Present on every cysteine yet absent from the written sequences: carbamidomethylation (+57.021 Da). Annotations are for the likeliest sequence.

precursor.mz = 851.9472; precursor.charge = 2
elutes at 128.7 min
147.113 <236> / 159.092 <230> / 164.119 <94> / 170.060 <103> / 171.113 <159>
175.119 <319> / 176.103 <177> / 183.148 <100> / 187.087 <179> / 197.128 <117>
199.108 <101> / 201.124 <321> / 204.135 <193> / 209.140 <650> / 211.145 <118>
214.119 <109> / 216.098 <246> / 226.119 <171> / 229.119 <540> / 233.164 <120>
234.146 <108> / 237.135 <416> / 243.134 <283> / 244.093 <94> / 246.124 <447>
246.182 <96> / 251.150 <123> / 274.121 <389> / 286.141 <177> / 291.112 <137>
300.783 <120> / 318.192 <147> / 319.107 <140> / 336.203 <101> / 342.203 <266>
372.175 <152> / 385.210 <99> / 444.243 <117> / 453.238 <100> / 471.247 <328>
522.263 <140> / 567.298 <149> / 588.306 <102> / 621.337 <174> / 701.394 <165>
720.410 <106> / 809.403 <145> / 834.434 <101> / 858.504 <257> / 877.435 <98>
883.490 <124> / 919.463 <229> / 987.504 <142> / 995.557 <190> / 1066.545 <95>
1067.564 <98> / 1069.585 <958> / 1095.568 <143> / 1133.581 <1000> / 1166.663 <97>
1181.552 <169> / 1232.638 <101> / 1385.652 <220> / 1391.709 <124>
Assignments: 175.119 = y1+, 809.403 = y6+, 1133.581 = y9+, 567.298 = y9++, 229.119 = b2+, 342.203 = b3+, 471.247 = b4+, 1069.585 = y9-CH4SO+, 453.238 = b4-H2O+, 201.124 = a2+, 372.175 = internal-ELE
Candidate: VELEVPQVCTLIM[Oxidation]R, 0.90
PTMs: oxidation on M13 | Molecular formula: C73H127N19O23S2 | Explained intensity: 32% | Cleavages seen: 6 of 13 | From protein: Apolipoprotein B-100 (Apob, Q7TMA5) | Residues: 67-80 | Organism: Rattus norvegicus | Precursor neutral mass: 1701.880 Da
Probably co-isolated: HVVDAVVNAANEDLLHGGGLAGSLVK (3+), giving 147.113 = y1+, 237.135 = b2+, 246.182 = y2+, 336.203 = b3+, 621.337 = b6+, 720.410 = b7+, 858.504 = y10+

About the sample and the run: The sample was prepared from Rattus norvegicus. Sample details: strain: Sprague-Dawley; material: liver; treatment: none (standard diet alone); dose: 0 mg/kg body weight; medium: standard diet; time: 12 weeks. Proteolysis: trypsin. Instrument: Q Exactive (fragmentation by HCD).